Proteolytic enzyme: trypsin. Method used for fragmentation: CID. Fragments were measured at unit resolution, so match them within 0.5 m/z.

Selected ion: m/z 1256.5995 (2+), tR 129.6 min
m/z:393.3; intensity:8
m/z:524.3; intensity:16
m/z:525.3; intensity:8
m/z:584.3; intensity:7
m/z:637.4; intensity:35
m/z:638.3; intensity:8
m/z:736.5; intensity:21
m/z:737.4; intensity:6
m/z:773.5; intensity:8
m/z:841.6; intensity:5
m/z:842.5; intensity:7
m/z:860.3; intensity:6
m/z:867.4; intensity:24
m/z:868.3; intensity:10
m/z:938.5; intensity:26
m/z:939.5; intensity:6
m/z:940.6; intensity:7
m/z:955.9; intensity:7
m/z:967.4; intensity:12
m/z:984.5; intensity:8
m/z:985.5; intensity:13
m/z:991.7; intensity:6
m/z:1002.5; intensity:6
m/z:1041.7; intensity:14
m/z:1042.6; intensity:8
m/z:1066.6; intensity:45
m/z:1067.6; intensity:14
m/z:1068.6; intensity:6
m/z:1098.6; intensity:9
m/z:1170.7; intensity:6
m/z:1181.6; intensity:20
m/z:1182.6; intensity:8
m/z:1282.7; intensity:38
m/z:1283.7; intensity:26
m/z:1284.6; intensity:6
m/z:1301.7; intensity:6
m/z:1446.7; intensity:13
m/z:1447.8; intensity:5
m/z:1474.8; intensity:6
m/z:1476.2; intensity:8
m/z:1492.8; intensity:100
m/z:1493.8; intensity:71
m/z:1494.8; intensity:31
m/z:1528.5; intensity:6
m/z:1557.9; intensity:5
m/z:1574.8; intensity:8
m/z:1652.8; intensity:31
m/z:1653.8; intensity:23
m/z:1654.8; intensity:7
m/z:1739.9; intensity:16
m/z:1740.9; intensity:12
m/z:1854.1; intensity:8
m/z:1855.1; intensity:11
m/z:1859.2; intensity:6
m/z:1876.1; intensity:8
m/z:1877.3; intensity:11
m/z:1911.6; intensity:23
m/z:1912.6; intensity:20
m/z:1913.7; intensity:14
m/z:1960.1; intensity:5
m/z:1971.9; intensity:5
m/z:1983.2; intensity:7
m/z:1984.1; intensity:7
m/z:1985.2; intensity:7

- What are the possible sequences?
  ATGSITAGNSC(+57.02)PITDGAAMVLMMSR
Est. probability: 0.90

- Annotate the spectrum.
  y3 at 393.3, y4 at 524.3, y5 at 637.4, y6 at 736.5, y7 at 867.4, y8 at 938.5, y10 at 1066.6, y11 at 1181.6, y12 at 1282.7, y14 at 1492.8, y15 at 1652.8, y16 at 1739.9, y18++ at 955.9, y21++ at 1098.6, y23++ at 1170.7, b9 at 773.5, b15 at 1446.7, b17 at 1574.8, y14-H2O at 1474.8, b7-H2O at 584.3, b10-H2O at 842.5, b11-H2O at 1002.5, b17-NH3 at 1557.9, b21-NH3 at 1971.9, y5 isotope at 638.3, y6 isotope at 737.4, y7 isotope at 868.3, y8 isotope at 939.5, y10 isotope at 1067.6, y11 isotope at 1182.6, y12 isotope at 1283.7, b15 isotope at 1447.8, y14 isotope at 1493.8, y15 isotope at 1653.8, y16 isotope at 1740.9

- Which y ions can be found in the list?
  y3, y4, y5, y6, y7, y8, y10, y11, y12, y14, y15, y16, y18, y21 and y23.

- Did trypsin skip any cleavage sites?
  Zero.

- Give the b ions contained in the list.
  b9, b15 and b17.

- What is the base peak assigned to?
  At m/z 1492.8 the ion is y14, which denotes the last 14 residues (PITDGAAMVLMMSR), charge 1+.